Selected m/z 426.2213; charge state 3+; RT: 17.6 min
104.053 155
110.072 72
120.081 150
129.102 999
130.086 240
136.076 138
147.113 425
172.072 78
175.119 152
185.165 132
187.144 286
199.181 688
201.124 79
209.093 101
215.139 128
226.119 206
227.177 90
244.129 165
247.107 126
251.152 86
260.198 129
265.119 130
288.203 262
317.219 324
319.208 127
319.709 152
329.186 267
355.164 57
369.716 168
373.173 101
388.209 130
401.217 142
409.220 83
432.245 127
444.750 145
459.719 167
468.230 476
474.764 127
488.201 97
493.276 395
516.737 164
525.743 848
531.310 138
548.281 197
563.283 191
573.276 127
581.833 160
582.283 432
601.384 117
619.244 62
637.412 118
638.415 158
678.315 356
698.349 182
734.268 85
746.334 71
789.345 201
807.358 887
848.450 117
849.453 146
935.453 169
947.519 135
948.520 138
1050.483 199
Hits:
1) LIDKEDMDGLK (very high)
Precursor error: +3.1 ppm; Matched intensity: 58%; Backbone bonds with an ion: 10 of 10; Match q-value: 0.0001; From protein: Histidine--tRNA ligase (hisS, P60921); Location: 183-193; Species: Methanococcus maripaludis; Observed mass: 1275.642 Da
Ion assignments:
- 129.102: y1-H2O
- 807.358: y7
- 525.743: y9++
- 199.181: a2
- 468.230: y8++
- 582.283: y10++
- 147.113: y1
- 678.315: y6
- 317.219: y3
- 130.086: y1-NH3
- 789.345: y7-H2O
- 1050.483: y9
- 563.283: y5
- 935.453: y8
- 459.719: y8-NH3++
- 244.129: int. DK
- 516.737: y9-H2O++
- 104.053: imm M
- 260.198: y2
- 573.276: y10-H2O++
- 432.245: y4
- 373.173: int. DKE
- 488.201: int. DKED
- 227.177: b2
- 355.164: int. DKE-H2O

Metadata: The study covers Nitratidesulfovibrio vulgaris str. Hildenborough and Methanococcus maripaludis S2. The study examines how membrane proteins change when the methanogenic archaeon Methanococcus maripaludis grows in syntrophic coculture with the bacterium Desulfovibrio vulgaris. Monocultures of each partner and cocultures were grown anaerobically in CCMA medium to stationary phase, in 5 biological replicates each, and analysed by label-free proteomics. Recorded for this sample: treatment: monoculture; material: whole cells; medium: CCMA medium, anaerobic, 37 °C; time: stationary phase. Cleaved with trypsin. MS instrument: Orbitrap Exploris 480 | fragmentation: HCD.